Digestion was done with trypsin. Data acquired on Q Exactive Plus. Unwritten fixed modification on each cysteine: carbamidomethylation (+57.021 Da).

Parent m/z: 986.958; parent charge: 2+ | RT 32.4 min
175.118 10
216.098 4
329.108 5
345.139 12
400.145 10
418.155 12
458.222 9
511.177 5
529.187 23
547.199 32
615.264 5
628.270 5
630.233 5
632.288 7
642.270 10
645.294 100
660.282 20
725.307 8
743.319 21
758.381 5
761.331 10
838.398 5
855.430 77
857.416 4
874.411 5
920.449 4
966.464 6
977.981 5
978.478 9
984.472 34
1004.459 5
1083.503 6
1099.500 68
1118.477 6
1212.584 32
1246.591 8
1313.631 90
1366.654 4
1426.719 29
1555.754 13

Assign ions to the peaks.
175.118 y1 +R, 645.294 y6, 758.381 y7 +L, 855.430 y8 +P, 984.472 y9 +E, 1099.500 y10 +D, 1212.584 y11 +I, 1313.631 y12 +T, 1426.719 y13 +I, 1555.754 y14 +E, 418.155 b5, 547.199 b6 +E, 660.282 b7 +I, 761.331 b8 +T, 874.411 b9 +I, 1118.477 b11 +DE, 628.270 y6-NH3, 838.398 y8-NH3, 966.464 y9-H2O, 329.108 b4-H2O, 400.145 b5-H2O, 529.187 b6-H2O, 642.270 b7-H2O, 743.319 b8-H2O, 632.288 a7, 216.098 internal SGA, 345.139 internal SGAE

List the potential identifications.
{"SDSGAEITIDEPLPGSNDR": 0.99}